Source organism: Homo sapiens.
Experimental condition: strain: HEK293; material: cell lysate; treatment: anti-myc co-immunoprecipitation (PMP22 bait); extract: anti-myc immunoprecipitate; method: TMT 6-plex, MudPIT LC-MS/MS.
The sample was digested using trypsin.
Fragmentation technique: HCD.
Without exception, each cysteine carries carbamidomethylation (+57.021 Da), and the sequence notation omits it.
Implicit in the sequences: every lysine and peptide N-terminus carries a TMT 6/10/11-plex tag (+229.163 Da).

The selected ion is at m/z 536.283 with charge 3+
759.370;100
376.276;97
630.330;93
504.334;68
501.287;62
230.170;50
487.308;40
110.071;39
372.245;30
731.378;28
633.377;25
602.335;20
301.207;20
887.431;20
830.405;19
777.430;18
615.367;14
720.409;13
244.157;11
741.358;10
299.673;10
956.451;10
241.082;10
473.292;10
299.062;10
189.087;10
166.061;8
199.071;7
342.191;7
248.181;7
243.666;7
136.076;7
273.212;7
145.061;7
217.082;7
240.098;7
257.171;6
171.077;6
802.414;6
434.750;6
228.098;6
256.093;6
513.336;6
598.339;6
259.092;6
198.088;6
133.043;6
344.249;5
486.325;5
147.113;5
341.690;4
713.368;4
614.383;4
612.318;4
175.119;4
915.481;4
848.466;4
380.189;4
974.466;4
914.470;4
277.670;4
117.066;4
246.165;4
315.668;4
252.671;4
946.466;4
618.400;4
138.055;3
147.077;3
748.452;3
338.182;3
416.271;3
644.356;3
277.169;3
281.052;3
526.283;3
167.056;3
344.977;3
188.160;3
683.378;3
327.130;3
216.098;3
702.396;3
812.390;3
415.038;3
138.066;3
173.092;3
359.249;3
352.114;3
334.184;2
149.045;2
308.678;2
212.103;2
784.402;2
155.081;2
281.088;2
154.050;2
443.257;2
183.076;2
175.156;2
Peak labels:
internal GS-CO	117.066
internal GS	145.061
internal SE-CO	189.087
internal AGS-H2O	198.088
internal SE-H2O	199.071
internal AGS	216.098
internal SE	217.082
cleaved tag	230.170
internal EE-H2O	241.082
y2-NH3 2+	244.157
y2 2+	252.671
internal EE	259.092
a1	273.212
b1	301.207
y3-NH3 2+	308.678
a2	344.249
y1-NH3	359.249
b2	372.245
y1	376.276
a3	473.292
y2-H2O	486.325
y2-NH3	487.308
b3	501.287
y2	504.334
a4	602.335
b4-H2O	612.318
y3-H2O	615.367
b4	630.330
y3	633.377
y4-H2O	702.396
y4	720.409
a5	731.378
b5-H2O	741.358
b5	759.370
y5	777.430
a6	802.414
b6	830.405
y6	848.466
b7	887.431
a8	946.466
b8-H2O	956.451
b8	974.466
Sequence: AAEEEAGSEQK
Match confidence: 0.99
Formula: C61[13C]8H113N15[15N]2O26 | Calculated monoisotopic mass: 1605.8252 Da | Explained intensity: 76% | Protein match: Msx2-interacting protein (SPEN, Q96T58) | Residues: 2032-2042 | Observed mass: 1605.827 Da